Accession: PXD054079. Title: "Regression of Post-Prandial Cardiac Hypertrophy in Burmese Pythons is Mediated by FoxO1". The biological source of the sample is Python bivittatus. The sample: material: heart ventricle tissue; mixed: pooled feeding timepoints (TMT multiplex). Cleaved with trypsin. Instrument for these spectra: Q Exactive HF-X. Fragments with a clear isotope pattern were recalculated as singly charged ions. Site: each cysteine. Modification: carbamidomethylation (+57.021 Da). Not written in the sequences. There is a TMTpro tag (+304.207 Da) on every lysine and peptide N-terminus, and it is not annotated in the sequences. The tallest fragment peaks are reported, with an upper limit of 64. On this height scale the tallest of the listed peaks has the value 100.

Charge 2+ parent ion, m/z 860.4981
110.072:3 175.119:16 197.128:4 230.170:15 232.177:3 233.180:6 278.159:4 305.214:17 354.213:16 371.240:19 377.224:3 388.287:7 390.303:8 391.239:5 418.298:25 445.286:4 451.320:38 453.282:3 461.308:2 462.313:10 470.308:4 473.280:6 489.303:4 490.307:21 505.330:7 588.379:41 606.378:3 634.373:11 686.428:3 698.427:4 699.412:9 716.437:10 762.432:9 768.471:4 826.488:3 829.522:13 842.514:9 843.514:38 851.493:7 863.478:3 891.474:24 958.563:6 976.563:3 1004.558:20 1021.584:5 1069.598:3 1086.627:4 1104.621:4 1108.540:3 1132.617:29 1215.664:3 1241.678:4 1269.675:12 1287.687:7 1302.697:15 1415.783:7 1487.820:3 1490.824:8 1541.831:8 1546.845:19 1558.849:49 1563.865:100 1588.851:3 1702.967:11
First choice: LSEQELQHK (confidence 0.99)
Mods: only the fixed ones | Molecular formula: C63[13C]14H128N16[15N]4O23 | Calculated monoisotopic mass: 1718.9812 Da | Backbone bonds with an ion: 8 of 8 | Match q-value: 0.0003 | From protein: MICOS complex subunit MIC60 (IMMT, A0A9F2RAL8) | Organism: Python bivittatus | Residues whose order the peaks leave open: none
Peak identities:
  110.072 imm. H
  305.214 whole tag
  390.303 a1+
  418.298 b1+
  451.320 y1+
  505.330 b2+
  588.379 y2+
  606.378 a3+
  634.373 b3+
  698.427 y3-H2O+
  699.412 y3-NH3+
  716.437 y3+
  762.432 b4+
  829.522 y4+
  851.493 precursor-H2O++
  863.478 a5+
  891.474 b5+
  958.563 y5+
  976.563 a6+
  1004.558 b6+
  1069.598 y6-NH3+
  1086.627 y6+
  1104.621 a7+
  1132.617 b7+
  1215.664 y7+
  1241.678 a8+
  1269.675 b8+
  1302.697 y8+